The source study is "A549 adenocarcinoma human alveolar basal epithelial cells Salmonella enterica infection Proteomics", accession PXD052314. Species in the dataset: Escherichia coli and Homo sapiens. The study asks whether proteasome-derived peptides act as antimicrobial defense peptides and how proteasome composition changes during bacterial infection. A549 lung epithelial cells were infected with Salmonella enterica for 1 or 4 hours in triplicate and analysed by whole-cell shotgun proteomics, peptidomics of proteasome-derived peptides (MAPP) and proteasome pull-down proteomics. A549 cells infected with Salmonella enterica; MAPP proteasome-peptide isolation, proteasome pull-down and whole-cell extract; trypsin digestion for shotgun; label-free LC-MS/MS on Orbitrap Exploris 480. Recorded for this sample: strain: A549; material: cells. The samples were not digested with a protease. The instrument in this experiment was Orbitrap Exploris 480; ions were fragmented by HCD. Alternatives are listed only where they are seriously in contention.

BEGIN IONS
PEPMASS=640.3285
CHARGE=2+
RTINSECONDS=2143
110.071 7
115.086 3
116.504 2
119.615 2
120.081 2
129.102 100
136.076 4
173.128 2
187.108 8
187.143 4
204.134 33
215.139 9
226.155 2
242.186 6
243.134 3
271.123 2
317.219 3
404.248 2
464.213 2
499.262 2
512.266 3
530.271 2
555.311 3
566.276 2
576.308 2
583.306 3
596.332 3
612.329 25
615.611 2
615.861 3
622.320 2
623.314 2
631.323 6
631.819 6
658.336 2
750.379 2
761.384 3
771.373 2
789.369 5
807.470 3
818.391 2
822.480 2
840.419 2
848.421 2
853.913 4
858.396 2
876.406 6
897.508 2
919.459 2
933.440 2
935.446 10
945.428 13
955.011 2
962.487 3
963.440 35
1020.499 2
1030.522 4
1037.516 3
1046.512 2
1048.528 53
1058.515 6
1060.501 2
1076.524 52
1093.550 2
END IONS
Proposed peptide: EIMRAGMSSLKG
Probability correct: 99%
Share of listed intensity explained: 57%
Backbone bonds with an ion: 7 of 11
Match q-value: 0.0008
Source protein: T-complex protein 1 subunit zeta (CCT6A, P40227)
Protein's organism: Homo sapiens
Neutral mass: 1278.642 Da
Order not shown by the fragments: E1-I2, M3-R4, A5-G6, K11-G12
Marked peaks:
187.108,y2-NH3
204.134,y2
215.139,a2
242.186,internal-LK
243.134,b2
317.219,y3
404.248,y4
512.266,b4-H2O
530.271,b4
583.306,b5-H2O
622.320,y6
631.323,p-H2O^2
631.819,p-NH3^2
658.336,b6
750.379,y8
761.384,a7
771.373,b7-H2O
789.369,b7
858.396,b8-H2O
876.406,b8
935.446,a9
945.428,b9-H2O
963.440,b9
1020.499,y10-NH3
1037.516,y10
1048.528,a10
1058.515,b10-H2O
1076.524,b10